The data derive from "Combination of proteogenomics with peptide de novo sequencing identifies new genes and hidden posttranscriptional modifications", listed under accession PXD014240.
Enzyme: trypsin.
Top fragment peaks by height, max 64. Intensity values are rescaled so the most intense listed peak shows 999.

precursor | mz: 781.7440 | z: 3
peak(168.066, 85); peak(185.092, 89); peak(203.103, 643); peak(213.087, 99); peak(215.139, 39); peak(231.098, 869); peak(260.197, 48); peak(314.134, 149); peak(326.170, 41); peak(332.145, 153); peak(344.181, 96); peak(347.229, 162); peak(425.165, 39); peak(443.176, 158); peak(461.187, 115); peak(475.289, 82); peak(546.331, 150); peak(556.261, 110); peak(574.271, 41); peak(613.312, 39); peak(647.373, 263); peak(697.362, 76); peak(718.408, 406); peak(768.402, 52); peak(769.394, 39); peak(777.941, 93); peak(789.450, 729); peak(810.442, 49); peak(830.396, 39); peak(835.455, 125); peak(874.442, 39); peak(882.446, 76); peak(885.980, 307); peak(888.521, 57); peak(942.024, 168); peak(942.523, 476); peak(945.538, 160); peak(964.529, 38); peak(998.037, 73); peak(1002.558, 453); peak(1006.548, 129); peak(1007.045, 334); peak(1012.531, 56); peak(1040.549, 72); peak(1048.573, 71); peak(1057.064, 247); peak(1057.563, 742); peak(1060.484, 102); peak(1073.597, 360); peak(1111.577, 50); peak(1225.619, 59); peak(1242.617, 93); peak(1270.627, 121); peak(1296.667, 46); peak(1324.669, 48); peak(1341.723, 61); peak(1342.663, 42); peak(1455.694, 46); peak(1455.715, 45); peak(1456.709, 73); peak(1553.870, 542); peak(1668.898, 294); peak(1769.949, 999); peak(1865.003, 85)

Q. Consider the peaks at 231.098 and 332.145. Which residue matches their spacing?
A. The step is 101.047; threonine (T) has residue mass 101.048 and matches it.

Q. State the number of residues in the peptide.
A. Residues: 24.

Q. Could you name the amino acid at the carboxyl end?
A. K = lysine.

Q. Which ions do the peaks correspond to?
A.
260.197 → y2 +LK
347.229 → y3 +S
475.289 → y4 +Q
546.331 → y5 +A
647.373 → y6 +T
718.408 → y7 +A
789.450 → y8 +A
888.521 → y9 +V
945.538 → y10 +G
1002.558 → y11 +G
1073.597 → y12 +A
1553.870 → y17
1668.898 → y18 +D
1769.949 → y19 +T
942.024 → y20 2+ +L
1006.548 → y21 2+ +E
1057.064 → y22 2+ +T
231.098 → b2 +TE
332.145 → b3 +T
461.187 → b4 +E
574.271 → b5 +L
1060.484 → b10
1270.627 → b12 +PI
1455.715 → b15 +AGG
1865.003 → y20-H2O
998.037 → y21-NH3 2+
213.087 → b2-H2O
314.134 → b3-H2O
443.176 → b4-H2O
556.261 → b5-H2O
203.103 → a2
215.139 → int LT
326.170 → int TEL-H2O
344.181 → int TEL
1456.709 → b15 isotope

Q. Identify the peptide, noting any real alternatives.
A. TETELTDGRGPIAGGVAATAQSLK 99%

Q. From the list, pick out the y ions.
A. y2, y3, y4, y5, y6, y7, y8, y9, y10, y11, y12, y17, y18, y19, y20, y21 and y22.